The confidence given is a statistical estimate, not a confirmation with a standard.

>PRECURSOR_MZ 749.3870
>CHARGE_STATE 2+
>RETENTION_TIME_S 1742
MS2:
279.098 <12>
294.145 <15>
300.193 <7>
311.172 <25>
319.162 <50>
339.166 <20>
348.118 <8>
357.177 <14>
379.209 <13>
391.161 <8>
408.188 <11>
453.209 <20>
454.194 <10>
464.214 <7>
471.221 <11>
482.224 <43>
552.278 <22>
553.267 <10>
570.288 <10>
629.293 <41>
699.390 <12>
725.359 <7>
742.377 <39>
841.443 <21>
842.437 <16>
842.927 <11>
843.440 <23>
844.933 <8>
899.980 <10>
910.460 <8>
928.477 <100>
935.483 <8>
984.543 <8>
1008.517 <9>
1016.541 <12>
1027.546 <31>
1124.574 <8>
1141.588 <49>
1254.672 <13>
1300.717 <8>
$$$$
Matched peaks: 319.162 -> y3 +N[+0.9840]GK, 482.224 -> y4 +Y, 629.293 -> y5 +F, 742.377 -> y6 +L, 841.443 -> y7 +V, 928.477 -> y8 +S, 1027.546 -> y9 +V, 1141.588 -> y10 +N, 1254.672 -> y11 +I, 357.177 -> b3 +ENI, 471.221 -> b4 +N, 570.288 -> b5 +V, 1016.541 -> b9, 464.214 -> y4-H2O, 910.460 -> y8-H2O, 339.166 -> b3-H2O, 453.209 -> b4-H2O, 454.194 -> b4-NH3, 552.278 -> b5-H2O, 553.267 -> b5-NH3, 279.098 -> internal YN[+0.9840], 300.193 -> internal SVL
Peptide call: ENINVSVLFYN[+0.9840]GK
Confidence: 95%
Modifications: deamidation on N11
Elemental formula: C68H104N16O22
Error: +5.6 ppm
Backbone bonds with an ion: 9 of 12
Organism: Myxococcus xanthus
Residues the ladder does not order: E1-N2, N11-K13

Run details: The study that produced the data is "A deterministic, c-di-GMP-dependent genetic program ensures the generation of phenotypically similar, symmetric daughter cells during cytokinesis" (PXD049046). Organism(s): Myxococcus xanthus. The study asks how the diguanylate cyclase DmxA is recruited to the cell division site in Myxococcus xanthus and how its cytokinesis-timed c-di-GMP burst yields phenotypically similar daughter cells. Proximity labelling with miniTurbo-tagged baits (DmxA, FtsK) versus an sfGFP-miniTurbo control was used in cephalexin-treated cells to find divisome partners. Conditions of this sample: material: cells; treatment: biotin 100 µM and cephalexin 35 µg/ml; time: 4 h; medium: 1% CTT liquid medium; extract: streptavidin enrichment of biotinylated proteins, on-bead tryptic digest. Protein digestion was performed with trypsin. Instrument: Orbitrap Exploris 480 (fragmentation by HCD).